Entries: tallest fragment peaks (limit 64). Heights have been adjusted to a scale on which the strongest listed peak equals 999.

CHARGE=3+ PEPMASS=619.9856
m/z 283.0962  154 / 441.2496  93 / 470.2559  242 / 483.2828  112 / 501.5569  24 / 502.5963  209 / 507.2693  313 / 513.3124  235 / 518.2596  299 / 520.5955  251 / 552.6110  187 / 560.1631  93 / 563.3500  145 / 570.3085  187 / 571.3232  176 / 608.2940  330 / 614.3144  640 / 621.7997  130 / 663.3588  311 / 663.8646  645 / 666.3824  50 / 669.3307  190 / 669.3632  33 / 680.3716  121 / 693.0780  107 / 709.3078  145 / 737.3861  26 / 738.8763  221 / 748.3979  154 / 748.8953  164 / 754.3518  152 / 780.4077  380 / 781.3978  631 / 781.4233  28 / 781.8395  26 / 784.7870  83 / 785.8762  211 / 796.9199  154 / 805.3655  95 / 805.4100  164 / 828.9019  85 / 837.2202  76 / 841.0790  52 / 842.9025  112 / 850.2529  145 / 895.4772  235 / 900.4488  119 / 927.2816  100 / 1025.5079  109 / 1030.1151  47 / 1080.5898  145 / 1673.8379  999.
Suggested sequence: none found
Precursor neutral mass: 1856.935 Da

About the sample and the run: Sample source (organism): Homo sapiens. The protein sample was treated with trypsin for digestion. How were the spectra acquired? On timsTOF Pro, using CID.